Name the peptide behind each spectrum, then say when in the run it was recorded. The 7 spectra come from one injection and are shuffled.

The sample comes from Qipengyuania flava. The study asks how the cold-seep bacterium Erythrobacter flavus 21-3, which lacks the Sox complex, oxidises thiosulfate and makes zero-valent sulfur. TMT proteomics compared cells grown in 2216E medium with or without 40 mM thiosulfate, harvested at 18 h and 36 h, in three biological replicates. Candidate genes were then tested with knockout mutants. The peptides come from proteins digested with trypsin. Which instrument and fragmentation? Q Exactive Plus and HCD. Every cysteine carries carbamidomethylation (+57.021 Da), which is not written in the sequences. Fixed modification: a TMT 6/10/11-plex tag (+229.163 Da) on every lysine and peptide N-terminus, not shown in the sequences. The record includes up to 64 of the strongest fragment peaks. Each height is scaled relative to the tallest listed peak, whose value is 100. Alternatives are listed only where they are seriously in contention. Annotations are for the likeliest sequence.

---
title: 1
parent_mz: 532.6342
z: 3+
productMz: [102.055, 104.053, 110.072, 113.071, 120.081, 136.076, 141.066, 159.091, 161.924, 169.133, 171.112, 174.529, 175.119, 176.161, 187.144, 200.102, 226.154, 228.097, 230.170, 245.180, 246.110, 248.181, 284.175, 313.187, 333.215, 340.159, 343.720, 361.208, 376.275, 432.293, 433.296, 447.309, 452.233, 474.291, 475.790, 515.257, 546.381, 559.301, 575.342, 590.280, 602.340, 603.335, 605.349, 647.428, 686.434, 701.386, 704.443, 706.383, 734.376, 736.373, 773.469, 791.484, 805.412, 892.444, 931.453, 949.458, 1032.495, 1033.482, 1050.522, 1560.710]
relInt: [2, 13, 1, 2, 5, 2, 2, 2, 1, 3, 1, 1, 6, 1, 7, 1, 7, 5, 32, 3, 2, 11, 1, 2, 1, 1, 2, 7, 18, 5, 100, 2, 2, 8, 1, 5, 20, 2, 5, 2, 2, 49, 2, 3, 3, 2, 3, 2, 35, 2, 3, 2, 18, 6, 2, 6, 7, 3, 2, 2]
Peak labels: 102.055 Imm-E, 104.053 Imm-M, 171.112 internal IG, 228.097 internal SGT-H2O, 230.170 cleaved tag, 246.110 internal SGT, 333.215 a(1)+, 343.720 y(5)-H2O++, 361.208 b(1)+, 376.275 y(1)+, 433.296 y(2)+, 474.291 b(2)+, 546.381 y(3)+, 575.342 a(3)+, 603.335 b(3)+, 647.428 y(4)+, 686.434 y(5)-H2O+, 704.443 y(5)+, 706.383 a(4)+, 734.376 b(4)+, 773.469 y(6)-H2O+, 791.484 y(6)+, 805.412 b(5)+, 892.444 b(6)+, 931.453 b(7)-H2O+, 949.458 b(7)+, 1032.495 b(8)-H2O+, 1050.522 b(8)+
Top candidate: MLEMASGTIGK - almost certain
Recorded at 24.3 min

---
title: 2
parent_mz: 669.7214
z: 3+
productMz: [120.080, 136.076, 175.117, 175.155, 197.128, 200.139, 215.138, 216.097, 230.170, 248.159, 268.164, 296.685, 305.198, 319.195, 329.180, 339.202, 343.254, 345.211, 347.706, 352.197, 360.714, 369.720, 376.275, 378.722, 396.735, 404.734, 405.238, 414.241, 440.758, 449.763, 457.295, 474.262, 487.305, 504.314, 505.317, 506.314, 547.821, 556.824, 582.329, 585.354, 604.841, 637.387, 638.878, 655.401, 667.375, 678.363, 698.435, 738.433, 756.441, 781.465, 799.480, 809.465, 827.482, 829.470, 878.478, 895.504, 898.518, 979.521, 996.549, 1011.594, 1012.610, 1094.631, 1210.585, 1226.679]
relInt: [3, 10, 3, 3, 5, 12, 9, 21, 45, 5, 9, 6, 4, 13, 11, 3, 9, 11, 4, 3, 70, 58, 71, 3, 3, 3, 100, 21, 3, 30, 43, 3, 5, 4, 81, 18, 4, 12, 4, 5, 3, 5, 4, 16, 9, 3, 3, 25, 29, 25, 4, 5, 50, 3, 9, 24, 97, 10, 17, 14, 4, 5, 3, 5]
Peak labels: 136.076 Imm-Y, 197.128 internal LT-H2O, 215.138 internal LT, 216.097 internal TN, 230.170 cleaved tag, 329.180 internal LTN, 343.254 b(1)+, 376.275 y(1)+, 457.295 b(2)+, 487.305 y(2)-H2O+, 505.317 y(2)+, 582.329 y(8)-NH3++, 637.387 b(4)-H2O+, 655.401 b(4)+, 738.433 b(5)-H2O+, 756.441 b(5)+, 781.465 y(4)+, 799.480 a(6)+, 809.465 b(6)-H2O+, 827.482 b(6)+, 878.478 y(5)-NH3+, 895.504 y(5)+, 898.518 b(7)+, 979.521 y(6)-NH3+, 996.549 y(6)+, 1011.594 b(8)+, 1094.631 b(9)-H2O+, 1226.679 b(10)+
Top candidate: LNPTTAALTNIYEK - almost certain
Recorded at 25.7 min

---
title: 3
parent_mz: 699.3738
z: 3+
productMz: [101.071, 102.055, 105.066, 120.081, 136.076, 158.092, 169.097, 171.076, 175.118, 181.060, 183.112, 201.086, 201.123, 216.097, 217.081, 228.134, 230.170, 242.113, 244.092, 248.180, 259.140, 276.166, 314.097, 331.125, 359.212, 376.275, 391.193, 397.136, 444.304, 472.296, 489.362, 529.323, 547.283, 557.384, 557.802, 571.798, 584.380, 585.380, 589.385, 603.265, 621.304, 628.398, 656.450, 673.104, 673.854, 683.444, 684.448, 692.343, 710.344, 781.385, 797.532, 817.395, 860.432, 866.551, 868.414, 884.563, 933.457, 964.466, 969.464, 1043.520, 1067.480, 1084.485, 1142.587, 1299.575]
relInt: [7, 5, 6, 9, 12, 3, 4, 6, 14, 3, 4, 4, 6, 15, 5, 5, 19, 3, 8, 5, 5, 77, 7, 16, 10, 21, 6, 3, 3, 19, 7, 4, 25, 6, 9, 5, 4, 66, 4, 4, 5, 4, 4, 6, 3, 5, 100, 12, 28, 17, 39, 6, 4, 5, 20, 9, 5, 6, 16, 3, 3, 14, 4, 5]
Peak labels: 101.071 Imm-Q, 102.055 Imm-E, 136.076 Imm-Y, 158.092 y(1)-NH3+, 175.118 y(1)+, 183.112 internal IS-H2O, 201.123 internal IS, 216.097 internal SQ, 217.081 internal DT, 230.170 cleaved tag, 244.092 internal QD, 259.140 y(2)-NH3+, 276.166 y(2)+, 331.125 internal SQD, 359.212 b(1)+, 391.193 y(3)+, 444.304 a(2)+, 472.296 b(2)+, 547.283 y(5)+, 557.384 a(3)+, 585.380 b(3)+, 656.450 a(4)+, 684.448 b(4)+, 710.344 y(6)+, 781.385 y(7)+, 797.532 b(5)+, 866.551 b(6)-H2O+, 868.414 y(8)+, 884.563 b(6)+, 969.464 y(9)+, 1084.485 y(10)+, 1299.575 y(12)+
Top candidate: ELLVISQDTSAYGVDTR - almost certain
Likely also present: FDEAPAAEAFTLNCGPR (3+), giving 603.265 y(5)+, 621.304 b(3)+, 692.343 b(4)+, 817.395 y(7)+, 860.432 b(6)+, 964.466 y(8)+
Recorded at 25.8 min

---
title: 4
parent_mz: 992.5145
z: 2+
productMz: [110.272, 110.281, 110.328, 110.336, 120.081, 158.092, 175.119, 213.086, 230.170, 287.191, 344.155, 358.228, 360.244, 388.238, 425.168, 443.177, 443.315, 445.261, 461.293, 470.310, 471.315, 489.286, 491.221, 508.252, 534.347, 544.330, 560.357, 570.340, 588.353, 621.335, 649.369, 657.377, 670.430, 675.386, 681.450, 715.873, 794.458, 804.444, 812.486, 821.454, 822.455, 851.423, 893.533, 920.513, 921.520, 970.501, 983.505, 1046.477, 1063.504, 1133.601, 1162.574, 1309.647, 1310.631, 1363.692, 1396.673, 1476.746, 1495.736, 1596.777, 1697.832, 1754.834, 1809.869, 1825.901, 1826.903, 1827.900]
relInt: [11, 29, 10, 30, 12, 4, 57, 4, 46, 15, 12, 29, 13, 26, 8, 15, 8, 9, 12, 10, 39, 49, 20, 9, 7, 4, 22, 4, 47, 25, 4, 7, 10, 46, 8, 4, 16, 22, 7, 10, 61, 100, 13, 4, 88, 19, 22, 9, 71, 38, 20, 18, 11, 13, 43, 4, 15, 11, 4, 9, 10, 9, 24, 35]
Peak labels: 120.081 Imm-F, 158.092 y(1)-NH3+, 175.119 y(1)+, 213.086 internal PD, 230.170 cleaved tag, 287.191 b(1)+, 344.155 y(3)-NH3+, 360.244 a(2)+, 388.238 b(2)+, 443.177 internal PDTE, 461.293 a(3)+, 489.286 b(3)+, 491.221 y(4)-NH3+, 508.252 y(4)+, 560.357 a(4)+, 570.340 b(4)-H2O+, 588.353 b(4)+, 621.335 y(5)+, 657.377 b(5)-H2O+, 675.386 b(5)+, 794.458 a(6)+, 804.444 b(6)-H2O+, 822.455 b(6)+, 851.423 y(7)+, 893.533 a(7)+, 921.520 b(7)+, 983.505 prec-H2O++, 1046.477 y(9)-NH3+, 1063.504 y(9)+, 1133.601 b(9)+, 1162.574 y(10)+, 1309.647 y(11)+, 1363.692 b(11)+, 1396.673 y(12)+, 1495.736 y(13)+, 1596.777 y(14)+, 1697.832 y(15)+
Top candidate: GTTVSFVPDTEIFGER - almost certain
Recorded at 27.9 min

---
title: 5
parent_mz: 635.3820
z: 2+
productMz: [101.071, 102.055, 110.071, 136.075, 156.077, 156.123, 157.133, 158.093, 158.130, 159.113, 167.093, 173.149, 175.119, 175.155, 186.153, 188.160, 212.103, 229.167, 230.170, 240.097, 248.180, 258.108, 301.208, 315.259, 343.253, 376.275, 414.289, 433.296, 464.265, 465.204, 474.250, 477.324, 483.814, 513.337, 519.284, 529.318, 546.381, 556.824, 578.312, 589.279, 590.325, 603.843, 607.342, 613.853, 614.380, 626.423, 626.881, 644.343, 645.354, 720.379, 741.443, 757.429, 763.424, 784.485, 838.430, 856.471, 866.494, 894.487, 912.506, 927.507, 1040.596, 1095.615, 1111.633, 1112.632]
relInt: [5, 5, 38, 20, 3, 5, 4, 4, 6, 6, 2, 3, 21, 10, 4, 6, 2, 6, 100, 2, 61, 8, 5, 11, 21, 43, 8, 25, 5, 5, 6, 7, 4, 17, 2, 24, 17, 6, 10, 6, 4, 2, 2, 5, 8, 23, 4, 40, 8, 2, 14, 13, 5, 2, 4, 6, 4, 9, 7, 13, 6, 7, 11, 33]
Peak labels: 110.071 Imm-H, 230.170 cleaved tag, 315.259 a(1)+, 343.253 b(1)+, 376.275 y(1)+, 414.289 b(2)+, 513.337 y(2)+, 529.318 b(3)+, 626.423 y(3)+, 644.343 b(4)+, 741.443 y(4)+, 757.429 b(5)+, 856.471 y(5)+, 866.494 a(6)+, 894.487 b(6)+, 927.507 y(6)+
Top candidate: LADDLHK - almost certain
Recorded at 15.5 min

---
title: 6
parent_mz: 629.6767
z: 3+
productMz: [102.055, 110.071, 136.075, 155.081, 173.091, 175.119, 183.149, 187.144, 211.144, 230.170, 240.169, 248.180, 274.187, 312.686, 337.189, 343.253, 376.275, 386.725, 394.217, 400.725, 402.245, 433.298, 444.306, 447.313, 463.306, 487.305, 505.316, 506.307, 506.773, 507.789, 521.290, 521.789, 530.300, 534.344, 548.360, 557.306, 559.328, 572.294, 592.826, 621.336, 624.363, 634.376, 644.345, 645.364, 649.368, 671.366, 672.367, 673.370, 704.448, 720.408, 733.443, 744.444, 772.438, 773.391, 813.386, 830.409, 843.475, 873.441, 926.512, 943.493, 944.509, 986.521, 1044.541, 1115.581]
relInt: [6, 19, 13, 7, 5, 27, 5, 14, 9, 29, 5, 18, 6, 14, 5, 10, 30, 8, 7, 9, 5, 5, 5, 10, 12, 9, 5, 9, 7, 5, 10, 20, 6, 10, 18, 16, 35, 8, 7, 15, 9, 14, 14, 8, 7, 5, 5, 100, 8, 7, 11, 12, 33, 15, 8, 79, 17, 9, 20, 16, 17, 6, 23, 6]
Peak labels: 102.055 Imm-E, 155.081 internal AT-H2O, 173.091 internal AT, 175.119 y(1)+, 230.170 cleaved tag, 274.187 y(2)+, 343.253 b(1)+, 402.245 y(3)+, 530.300 y(4)+, 559.328 b(3)+, 644.345 y(5)+, 673.370 b(4)+, 744.444 a(5)+, 772.438 b(5)+, 773.391 y(6)+, 813.386 y(7)-NH3+, 830.409 y(7)+, 843.475 b(6)+, 926.512 b(7)-H2O+, 943.493 y(8)+, 1044.541 y(9)+, 1115.581 y(10)+
Top candidate: LTDNVATIGENQQVR - almost certain
Recorded at 18.3 min

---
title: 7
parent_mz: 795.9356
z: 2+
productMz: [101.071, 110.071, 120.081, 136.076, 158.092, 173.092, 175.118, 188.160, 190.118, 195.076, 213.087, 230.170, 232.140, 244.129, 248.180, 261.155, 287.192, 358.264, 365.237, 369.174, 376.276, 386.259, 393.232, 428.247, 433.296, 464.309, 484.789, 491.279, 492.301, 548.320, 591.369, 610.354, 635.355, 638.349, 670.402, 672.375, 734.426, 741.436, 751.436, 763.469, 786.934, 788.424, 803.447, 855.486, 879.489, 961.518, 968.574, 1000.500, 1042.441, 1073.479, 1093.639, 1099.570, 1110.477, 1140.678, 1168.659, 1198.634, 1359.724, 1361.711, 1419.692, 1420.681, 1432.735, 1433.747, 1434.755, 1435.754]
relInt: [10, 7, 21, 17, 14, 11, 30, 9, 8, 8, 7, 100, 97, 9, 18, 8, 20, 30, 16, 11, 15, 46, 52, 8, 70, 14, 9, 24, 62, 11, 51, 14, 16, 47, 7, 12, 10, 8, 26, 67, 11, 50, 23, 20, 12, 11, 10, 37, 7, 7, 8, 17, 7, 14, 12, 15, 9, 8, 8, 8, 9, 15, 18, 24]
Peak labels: 136.076 Imm-Y, 158.092 y(1)-NH3+, 175.118 y(1)+, 230.170 cleaved tag, 232.140 y(2)+, 365.237 a(1)+, 393.232 b(1)+, 464.309 a(2)+, 492.301 b(2)+, 591.369 b(3)+, 786.934 prec-H2O++, 788.424 y(8)+, 803.447 b(5)+, 961.518 b(7)+, 1000.500 y(10)+, 1099.570 y(11)+, 1198.634 y(12)+, 1359.724 b(11)+
Top candidate: YVVPDSAIGIDGR - almost certain
Recorded at 21.5 min